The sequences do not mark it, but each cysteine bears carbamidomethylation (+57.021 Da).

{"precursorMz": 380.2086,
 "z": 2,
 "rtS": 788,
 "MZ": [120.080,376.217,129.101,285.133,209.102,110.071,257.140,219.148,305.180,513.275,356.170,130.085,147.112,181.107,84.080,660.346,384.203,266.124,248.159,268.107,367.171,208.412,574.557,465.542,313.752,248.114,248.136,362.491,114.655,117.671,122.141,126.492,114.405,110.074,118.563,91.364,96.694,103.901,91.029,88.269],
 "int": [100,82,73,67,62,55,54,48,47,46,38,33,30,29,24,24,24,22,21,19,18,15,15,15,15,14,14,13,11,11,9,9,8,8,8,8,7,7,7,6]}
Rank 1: VFHAGTK - 0.99
Modifications: none; Calculated monoisotopic mass: 758.4075 Da; Share of listed intensity explained: 82%; Bond coverage: 6 of 6; Neutral mass: 758.403 Da
Interpreted peaks: imm K-NH3 (84.080) | imm H (110.071) | imm F (120.080) | y1-H2O (129.101) | y1-NH3 (130.085) | y1 (147.112) | int HA-CO (181.107) | int HA (209.102) | a2 (219.148) | y5-H2O++ (248.136) | y2 (248.159) | y5++ (257.140) | int HAG (266.124) | int FH (285.133) | y3 (305.180) | int FHA (356.170) | int HAGT (367.171) | y4 (376.217) | b3 (384.203) | y5 (513.275) | y6 (660.346)

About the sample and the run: enzyme=trypsin. Run on Orbitrap Fusion Lumos, fragmented with HCD.